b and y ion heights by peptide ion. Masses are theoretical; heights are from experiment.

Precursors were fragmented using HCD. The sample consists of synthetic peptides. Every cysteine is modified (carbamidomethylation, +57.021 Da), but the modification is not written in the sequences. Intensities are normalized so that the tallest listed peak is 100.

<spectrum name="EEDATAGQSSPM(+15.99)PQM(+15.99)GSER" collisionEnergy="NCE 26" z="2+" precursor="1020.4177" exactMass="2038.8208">
<mass_to_charge>175.119 259.092 304.162 374.119 391.194 445.157 448.215 546.204 595.250 617.241 674.263 712.301 747.819 798.343 802.321 820.362 833.862 889.353 891.375 967.397 976.385 1064.450 1151.482 1220.474 1238.514 1366.573 1423.594 1445.585 1595.679</mass_to_charge>
<int>9 2 5 2 2 3 23 12 14 23 8 5 9 15 25 99 8 20 8 8 20 100 42 25 53 8 29 2 2</int>
<ion>"y1" "b2" "y2" "b3" "y3" "b4" "y4" "b5" "y5" "b6" "b7" "y13++" "y14++" "y15++" "b8" "y7" "y16++" "b9" "y17++" "y8" "b10" "y9" "y10" "b12" "y11" "y12" "y13" "b14" "y15"</ion>
</spectrum>

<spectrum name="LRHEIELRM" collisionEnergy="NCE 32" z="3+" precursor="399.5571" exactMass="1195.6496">
<mass_to_charge>150.058 204.129 268.651 270.192 306.159 325.193 389.714 407.251 419.243 464.239 536.294 542.290 548.286 649.378 661.370 778.421 790.413</mass_to_charge>
<int>6 17 31 46 12 6 4 72 59 3 63 11 100 4 33 5 11</int>
<ion>"y1" "b3++" "b4++" "b2" "y2" "b5++" "b6++" "b3" "y3" "y7++" "b4" "y8++" "y4" "b5" "y5" "b6" "y6"</ion>
</spectrum>

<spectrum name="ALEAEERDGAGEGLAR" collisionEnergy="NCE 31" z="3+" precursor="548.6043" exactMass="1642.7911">
<mass_to_charge>175.119 185.128 314.171 385.208 416.262 501.260 545.304 565.781 602.326 630.302 665.821 730.342 786.884</mass_to_charge>
<int>5 20 4 1 7 4 1 16 7 20 48 100 4</int>
<ion>"y1" "b2" "b3" "b4" "y4" "y10++" "y5" "y11++" "y6" "y12++" "y13++" "y14++" "y15++"</ion>
</spectrum>

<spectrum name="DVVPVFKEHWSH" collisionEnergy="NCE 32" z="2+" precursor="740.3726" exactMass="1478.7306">
<mass_to_charge>156.077 215.103 243.109 314.171 411.224 429.188 485.730 526.282 535.264 566.247 583.791 633.325 695.290 823.385 914.498 970.453 1051.557 1069.521 1166.574 1237.636</mass_to_charge>
<int>100 86 25 12 3 10 9 6 7 11 99 16 10 16 4 30 3 11 62 3</int>
<ion>"y1" "b2" "y2" "b3" "b4" "y3" "y7++" "b9++" "y8++" "y4" "y9++" "y10++" "y5" "y6" "b8" "y7" "b9" "y8" "y9" "b10"</ion>
</spectrum>

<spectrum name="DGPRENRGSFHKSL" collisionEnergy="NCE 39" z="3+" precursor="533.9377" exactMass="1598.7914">
<mass_to_charge>110.071 132.102 173.056 219.134 347.229 413.202 426.210 485.228 523.281 555.252 558.763 627.292 669.295 691.340 734.856 1116.518</mass_to_charge>
<int>100 33 4 58 23 10 5 14 5 17 45 83 2 41 3 4</int>
<ion>"imm. H" "y1" "b2" "y2" "y3" "b7++" "b4" "b9++" "y9++" "b5" "b10++" "b11++" "b6" "b12++" "b13++" "b10"</ion>
</spectrum>

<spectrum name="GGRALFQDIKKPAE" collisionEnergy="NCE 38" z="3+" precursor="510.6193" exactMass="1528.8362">
<mass_to_charge>115.050 148.060 171.598 219.098 228.140 271.151 286.674 301.674 316.150 342.188 343.216 365.703 400.729 423.217 444.245 455.272 464.759 538.293 543.806 572.340 594.835 602.341 607.854 630.353 656.380 685.424 691.899 730.399 800.451 845.426 928.510 958.510 1086.605 1214.700</mass_to_charge>
<int>2 35 1 14 6 15 3 12 89 21 26 4 4 6 47 100 2 2 1 37 1 64 4 1 1 6 2 9 7 66 1 6 5 1</int>
<ion>"b2" "y1" "b4++" "y2" "b5++" "b3" "y5++" "b6++" "y3" "b4" "y6++" "b7++" "y7++" "b8++" "y4" "b5" "y8++" "y9++" "b10++" "y5" "y10++" "b6" "b11++" "y11++" "b12++" "y6" "b13++" "b7" "y7" "b8" "y8" "b9" "b10" "b11"</ion>
</spectrum>

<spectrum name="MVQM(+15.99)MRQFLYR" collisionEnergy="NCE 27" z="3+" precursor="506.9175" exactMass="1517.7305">
<mass_to_charge>175.119 231.116 338.182 359.175 397.180 441.751 451.266 461.209 507.271 534.743 580.789 598.335 644.818 694.352 726.393</mass_to_charge>
<int>2 9 1 1 1 2 2 1 22 1 13 1 100 47 1</int>
<ion>"y1" "b2" "y2" "b3" "b6++" "y6++" "y3" "b7++" "y7++" "b8++" "y8++" "y4" "y9++" "y10++" "y5"</ion>
</spectrum>